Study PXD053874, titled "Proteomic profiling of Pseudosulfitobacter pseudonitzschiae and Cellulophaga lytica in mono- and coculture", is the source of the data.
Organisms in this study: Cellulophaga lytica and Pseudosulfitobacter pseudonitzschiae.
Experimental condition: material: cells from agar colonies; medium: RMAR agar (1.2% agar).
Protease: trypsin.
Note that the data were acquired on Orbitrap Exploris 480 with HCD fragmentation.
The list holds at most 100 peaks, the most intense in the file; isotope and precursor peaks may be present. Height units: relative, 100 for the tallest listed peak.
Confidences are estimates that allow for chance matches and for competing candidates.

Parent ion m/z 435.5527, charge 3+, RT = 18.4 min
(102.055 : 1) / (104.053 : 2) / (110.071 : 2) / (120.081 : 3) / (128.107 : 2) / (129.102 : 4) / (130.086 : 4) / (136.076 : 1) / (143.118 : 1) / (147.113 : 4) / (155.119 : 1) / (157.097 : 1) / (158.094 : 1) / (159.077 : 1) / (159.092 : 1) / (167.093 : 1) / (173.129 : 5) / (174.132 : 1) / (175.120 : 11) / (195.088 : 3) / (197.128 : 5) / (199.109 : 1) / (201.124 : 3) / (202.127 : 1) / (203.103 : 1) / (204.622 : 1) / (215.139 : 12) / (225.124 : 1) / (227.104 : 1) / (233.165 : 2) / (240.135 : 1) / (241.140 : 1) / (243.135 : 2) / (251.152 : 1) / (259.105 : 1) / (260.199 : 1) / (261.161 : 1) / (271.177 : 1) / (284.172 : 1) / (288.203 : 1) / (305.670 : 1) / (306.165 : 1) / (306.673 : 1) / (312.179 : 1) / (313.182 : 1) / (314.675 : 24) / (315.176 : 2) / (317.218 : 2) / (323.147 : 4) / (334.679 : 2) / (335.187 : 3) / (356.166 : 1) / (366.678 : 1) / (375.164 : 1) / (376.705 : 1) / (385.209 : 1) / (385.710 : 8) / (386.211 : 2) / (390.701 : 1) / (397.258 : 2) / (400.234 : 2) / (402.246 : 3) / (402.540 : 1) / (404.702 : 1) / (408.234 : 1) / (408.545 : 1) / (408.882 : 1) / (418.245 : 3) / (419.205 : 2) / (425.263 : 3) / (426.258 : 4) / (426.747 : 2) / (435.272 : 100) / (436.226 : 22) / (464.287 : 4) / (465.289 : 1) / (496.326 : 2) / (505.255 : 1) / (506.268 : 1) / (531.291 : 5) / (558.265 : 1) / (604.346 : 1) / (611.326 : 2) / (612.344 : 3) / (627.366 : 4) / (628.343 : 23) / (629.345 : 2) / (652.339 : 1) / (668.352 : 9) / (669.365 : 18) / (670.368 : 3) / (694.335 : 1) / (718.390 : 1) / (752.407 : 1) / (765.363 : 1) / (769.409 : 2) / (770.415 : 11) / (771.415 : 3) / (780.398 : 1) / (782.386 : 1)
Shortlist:
* GHQLSNGM[+15.9949]FGIK (prob. 0.99)
Modified residues: oxidation on M8
Monoisotopic mass: 1303.6343 Da
Mass error: +1.5 ppm
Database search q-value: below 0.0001
Observed mass: 1303.636 Da
Order taken from the database: G1-H2, L4-S5
Fragment annotation: 668.352 y6, 147.113 y1, 130.086 y1-NH3, 129.102 y1-H2O, 464.287 y4, 323.147 b3, 120.081 imm. F, 195.088 b2, 334.679 y6++, 104.053 imm. M, 611.326 y5, 110.071 imm. H, 317.218 y3, 419.205 b4-NH3, 604.346 y6-CH4SO, 505.255 b5-H2O, 260.199 y2, 718.390 y7-CH4SO, 306.165 y5++, 694.335 b7, 782.386 y7, 167.093 a2, 465.289 y4 isotope, 765.363 y7-NH3